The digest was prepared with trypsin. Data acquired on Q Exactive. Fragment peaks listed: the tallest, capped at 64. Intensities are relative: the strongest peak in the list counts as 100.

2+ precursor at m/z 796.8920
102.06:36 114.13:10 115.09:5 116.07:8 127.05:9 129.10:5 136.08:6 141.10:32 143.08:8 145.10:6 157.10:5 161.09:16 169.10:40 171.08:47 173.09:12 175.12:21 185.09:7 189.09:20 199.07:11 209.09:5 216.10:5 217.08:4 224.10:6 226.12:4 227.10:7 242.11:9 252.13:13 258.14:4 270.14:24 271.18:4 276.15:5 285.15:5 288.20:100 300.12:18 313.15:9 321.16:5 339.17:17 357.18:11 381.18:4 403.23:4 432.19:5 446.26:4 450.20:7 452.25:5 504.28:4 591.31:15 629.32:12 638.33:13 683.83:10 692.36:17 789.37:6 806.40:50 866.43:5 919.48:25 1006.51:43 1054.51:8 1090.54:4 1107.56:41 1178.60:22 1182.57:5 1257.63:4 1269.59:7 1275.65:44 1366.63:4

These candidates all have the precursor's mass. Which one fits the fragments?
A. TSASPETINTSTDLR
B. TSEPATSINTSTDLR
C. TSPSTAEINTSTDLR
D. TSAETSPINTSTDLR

Option B: TSEPATSINTSTDLR.

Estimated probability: 0.99
Fragment matches: y2 at 288.20 | y7 at 806.40 | b2-H2O at 171.08 | y12 at 1275.65 | y9 at 1006.51 | y10 at 1107.56 | internal PA at 169.10 | imm. E at 102.06 | internal PA-CO at 141.10 | y8 at 919.48 | internal PAT at 270.14 | y11 at 1178.60 | y1 at 175.12 | b2 at 189.09 | b3-H2O at 300.12 | y6 at 692.36 | a2 at 161.09 | y5 at 591.31 | internal PAT-H2O at 252.13 | y12++ at 638.33 | internal AT at 173.09 | y12-H2O++ at 629.32 | internal PATS at 357.18 | internal SE-H2O at 199.07 | internal EP at 227.10 | internal AT-CO at 145.10 | y7-NH3 at 789.37 | internal NT at 216.10 | internal EP-H2O at 209.09 | y10-NH3 at 1090.54 | y3 at 403.23 | y2-NH3 at 271.18 | y4 at 504.28 | internal SE at 217.08